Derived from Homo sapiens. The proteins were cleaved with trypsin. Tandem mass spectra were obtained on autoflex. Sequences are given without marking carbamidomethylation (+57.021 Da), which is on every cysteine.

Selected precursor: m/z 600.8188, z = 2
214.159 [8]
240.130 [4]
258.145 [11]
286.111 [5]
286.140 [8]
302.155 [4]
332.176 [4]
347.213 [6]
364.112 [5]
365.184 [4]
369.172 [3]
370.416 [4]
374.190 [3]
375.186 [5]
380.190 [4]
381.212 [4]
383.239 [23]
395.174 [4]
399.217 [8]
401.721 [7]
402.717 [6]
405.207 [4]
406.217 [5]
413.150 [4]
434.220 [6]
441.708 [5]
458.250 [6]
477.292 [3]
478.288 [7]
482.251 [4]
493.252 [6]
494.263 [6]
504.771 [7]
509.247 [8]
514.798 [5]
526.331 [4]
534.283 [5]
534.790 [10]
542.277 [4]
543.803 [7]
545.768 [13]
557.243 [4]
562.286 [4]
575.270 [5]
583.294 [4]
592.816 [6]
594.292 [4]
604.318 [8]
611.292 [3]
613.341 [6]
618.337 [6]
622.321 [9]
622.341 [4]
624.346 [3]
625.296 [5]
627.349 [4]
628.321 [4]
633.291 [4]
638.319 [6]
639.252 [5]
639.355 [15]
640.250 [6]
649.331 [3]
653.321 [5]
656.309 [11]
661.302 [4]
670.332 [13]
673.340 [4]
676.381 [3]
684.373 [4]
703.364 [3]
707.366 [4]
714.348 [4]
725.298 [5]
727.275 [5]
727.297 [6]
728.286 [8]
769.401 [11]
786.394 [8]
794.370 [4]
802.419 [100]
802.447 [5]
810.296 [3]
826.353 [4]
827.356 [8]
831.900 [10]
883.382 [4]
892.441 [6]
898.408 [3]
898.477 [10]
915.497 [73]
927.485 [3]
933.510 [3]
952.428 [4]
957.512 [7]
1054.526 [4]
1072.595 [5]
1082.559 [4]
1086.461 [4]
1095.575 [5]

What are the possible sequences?
1. DGILYQQHVK (0.99)

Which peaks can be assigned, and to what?
383.239 is y3+ | 639.355 is y5+ | 802.419 is y6+ | 915.497 is y7+ | 458.250 is y7++ | 514.798 is y8++ | 286.140 is b3+ | 399.217 is b4+ | 562.286 is b5+ | 1054.526 is b9+ | 494.263 is y4-NH3+ | 622.321 is y5-NH3+ | 898.477 is y7-NH3+ | 534.790 is y9-NH3++ | 381.212 is b4-H2O+ | 258.145 is a3+ | 493.252 is internal QQHV | 557.243 is internal YQQH

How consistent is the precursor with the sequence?
The mass error is -5.7 ppm, as the calculated m/z is 600.8222.

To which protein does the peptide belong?
Docking protein 3 (DOK3, Q7L591), residues 66 to 75.

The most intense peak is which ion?
The signal at m/z 802.419 is annotated y6+: the last 6 residues (YQQHVK), charge 1+.